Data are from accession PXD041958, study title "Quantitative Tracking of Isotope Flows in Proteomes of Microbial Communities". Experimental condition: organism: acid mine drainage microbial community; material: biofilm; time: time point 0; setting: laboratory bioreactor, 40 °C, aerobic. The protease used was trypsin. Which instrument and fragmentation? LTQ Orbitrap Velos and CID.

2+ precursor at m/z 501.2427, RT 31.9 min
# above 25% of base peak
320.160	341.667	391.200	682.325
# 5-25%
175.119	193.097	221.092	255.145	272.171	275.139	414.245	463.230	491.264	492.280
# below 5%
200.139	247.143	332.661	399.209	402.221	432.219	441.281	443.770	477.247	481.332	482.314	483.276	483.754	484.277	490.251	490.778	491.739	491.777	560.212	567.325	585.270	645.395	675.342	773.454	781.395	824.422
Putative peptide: GYVPADHSR
Assignment confidence: 99%
PTMs: none | Formula: C43H64N14O14 | Calculated mass: 1000.4726 Da | Bond coverage: 5 of 8 | Residues whose order the peaks leave open: G1-Y2, A5-D6, H7-S8
Ion assignments: 682.33 y6, 341.67 y6++, 320.16 b3, 391.20 y7++, 193.10 a2, 221.09 b2, 175.12 y1, 399.21 y3, 585.27 y5, 332.66 y6-H2O++, 781.40 y7